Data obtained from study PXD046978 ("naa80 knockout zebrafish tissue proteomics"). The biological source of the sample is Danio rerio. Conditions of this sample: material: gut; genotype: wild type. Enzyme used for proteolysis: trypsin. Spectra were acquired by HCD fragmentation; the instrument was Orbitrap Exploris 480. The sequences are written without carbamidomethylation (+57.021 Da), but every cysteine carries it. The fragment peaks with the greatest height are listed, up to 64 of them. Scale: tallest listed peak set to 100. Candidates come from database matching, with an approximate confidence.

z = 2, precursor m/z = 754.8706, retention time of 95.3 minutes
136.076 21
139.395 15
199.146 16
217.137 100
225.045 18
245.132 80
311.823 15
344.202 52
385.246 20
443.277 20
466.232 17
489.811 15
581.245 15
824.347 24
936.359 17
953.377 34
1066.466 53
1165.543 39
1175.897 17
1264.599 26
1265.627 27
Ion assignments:
y4: 466.23
y7: 824.35
y8: 953.38
y9: 1066.47
y10: 1165.54
y11: 1264.60
b2: 245.13
b3: 344.20
b4: 443.28
y8-NH3: 936.36
a2: 217.14
int. VV: 199.15
Interpretation: MIVVIEDQDGFDK (99%)
Modified residues: none
Theoretical neutral mass: 1507.7228 Da
Explained intensity: 75%
Bonds covered: 6 of 12
Protein match: Thioredoxin (txna, Q7ZUI4)
Organism: Danio rerio
Precursor neutral mass: 1507.727 Da